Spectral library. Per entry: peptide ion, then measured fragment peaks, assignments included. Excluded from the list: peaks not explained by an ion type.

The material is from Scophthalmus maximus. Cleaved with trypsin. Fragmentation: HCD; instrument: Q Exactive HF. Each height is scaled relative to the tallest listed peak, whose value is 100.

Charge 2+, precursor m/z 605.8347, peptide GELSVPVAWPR
mz=159.076 int=4 a2
mz=175.119 int=4 y1
mz=187.071 int=11 b2
mz=197.129 int=3 internal VP
mz=201.123 int=4 internal LS
mz=272.172 int=6 y2
mz=300.156 int=6 b3
mz=363.210 int=6 y6++
mz=369.177 int=13 b4-H2O
mz=387.190 int=4 b4
mz=441.230 int=3 y3-NH3
mz=458.256 int=4 y3
mz=468.245 int=4 b5-H2O
mz=529.291 int=3 y4
mz=597.314 int=2 p-NH3++
mz=725.409 int=100 y6
mz=824.477 int=8 y7
mz=911.510 int=17 y8
mz=1024.589 int=3 y9
Confidence: 99%

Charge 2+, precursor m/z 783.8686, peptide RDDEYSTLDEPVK
mz=129.102 int=19 y1-H2O
mz=130.086 int=18 y1-NH3
mz=147.113 int=55 y1
mz=169.134 int=14 internal PV-CO
mz=197.129 int=14 internal PV
mz=245.077 int=5 internal DE
mz=246.181 int=7 y2
mz=272.136 int=6 b2
mz=343.234 int=80 y3
mz=387.162 int=22 b3
mz=454.266 int=29 y4-H2O
mz=472.277 int=44 y4
mz=516.208 int=10 b4
mz=548.236 int=5 b9++
mz=587.303 int=8 y5
mz=612.758 int=5 b10++
mz=661.286 int=6 b11++
mz=679.271 int=9 b5
mz=774.856 int=14 p-H2O++
mz=775.360 int=40 p-NH3++
mz=849.342 int=5 b7-H2O
mz=867.348 int=10 b7
mz=888.464 int=4 y8
mz=952.442 int=5 a8
mz=980.422 int=16 b8
mz=1051.539 int=4 y9
mz=1078.437 int=6 b9-NH3
mz=1095.459 int=90 b9
mz=1196.508 int=15 a10
mz=1207.470 int=6 b10-NH3
mz=1224.503 int=100 b10
mz=1392.621 int=12 y12-H2O
mz=1420.621 int=25 b12
Confidence: 99%